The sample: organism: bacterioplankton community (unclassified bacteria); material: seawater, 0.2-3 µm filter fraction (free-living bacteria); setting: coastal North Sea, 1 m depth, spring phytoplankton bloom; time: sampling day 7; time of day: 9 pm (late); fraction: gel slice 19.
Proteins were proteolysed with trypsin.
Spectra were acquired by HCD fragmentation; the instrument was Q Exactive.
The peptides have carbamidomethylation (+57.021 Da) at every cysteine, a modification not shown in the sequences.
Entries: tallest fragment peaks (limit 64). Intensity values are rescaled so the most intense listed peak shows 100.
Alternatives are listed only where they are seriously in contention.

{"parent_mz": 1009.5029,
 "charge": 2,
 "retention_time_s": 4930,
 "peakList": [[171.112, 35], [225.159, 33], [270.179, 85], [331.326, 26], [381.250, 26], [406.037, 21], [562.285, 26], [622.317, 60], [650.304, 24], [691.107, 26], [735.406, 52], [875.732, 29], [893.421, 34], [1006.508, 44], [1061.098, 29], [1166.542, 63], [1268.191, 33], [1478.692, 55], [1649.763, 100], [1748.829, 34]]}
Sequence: VAVVGGGPSGACAAEIFAQEK (prob. 90%)
PTMs: only the fixed ones
Molecular formula: C87H140N24O29S
Calculated monoisotopic mass: 2016.9939 Da
Precursor mass error: -1.3 ppm
Cleavages seen: 8 of 20
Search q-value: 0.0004
Residues the ladder does not order: V1-A2, P8-A11, A13-E15, F17-K21
Assigned peaks: 622.317 is y5+ | 735.406 is y6+ | 1006.508 is y9+ | 1166.542 is y10+ | 1478.692 is y14+ | 1649.763 is y17+ | 1748.829 is y18+ | 171.112 is b2+ | 270.179 is b3+